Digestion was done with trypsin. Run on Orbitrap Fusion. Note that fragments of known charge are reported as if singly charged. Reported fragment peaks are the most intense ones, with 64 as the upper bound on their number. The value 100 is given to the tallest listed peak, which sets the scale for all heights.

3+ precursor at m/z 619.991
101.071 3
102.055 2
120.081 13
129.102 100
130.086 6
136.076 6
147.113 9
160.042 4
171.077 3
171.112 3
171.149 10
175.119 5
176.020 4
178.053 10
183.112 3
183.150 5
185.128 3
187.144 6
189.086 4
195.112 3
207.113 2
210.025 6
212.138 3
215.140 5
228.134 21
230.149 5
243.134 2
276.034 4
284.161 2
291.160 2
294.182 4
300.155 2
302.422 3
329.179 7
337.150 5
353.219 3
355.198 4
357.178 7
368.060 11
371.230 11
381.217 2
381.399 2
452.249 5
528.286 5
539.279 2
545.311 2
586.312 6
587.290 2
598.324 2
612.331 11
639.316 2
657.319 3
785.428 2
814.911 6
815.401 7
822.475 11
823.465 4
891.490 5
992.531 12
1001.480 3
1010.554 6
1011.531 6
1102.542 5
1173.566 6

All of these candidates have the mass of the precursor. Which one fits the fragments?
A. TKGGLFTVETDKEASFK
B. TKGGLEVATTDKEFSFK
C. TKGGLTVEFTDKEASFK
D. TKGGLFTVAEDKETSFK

B fits best. The b and y ions that match come to 7 for A, 13 for B, 7 for C and 5 for D.

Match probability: 0.99
Fragment ions:
* 102.06 = imm(E)
* 120.08 = imm(F)
* 129.10 = y(1)-H2O
* 130.09 = y(1)-NH3
* 147.11 = y(1)
* 212.14 = b(2)-H2O
* 230.15 = b(2)
* 294.18 = y(2)
* 381.22 = y(3)
* 528.29 = y(4)
* 586.31 = b(6)
* 587.29 = y(10)++
* 639.32 = y(5)-H2O
* 657.32 = y(5)
* 785.43 = y(6)
* 814.91 = y(15)++
* 1001.48 = y(8)
* 1102.54 = y(9)
* 1173.57 = y(10)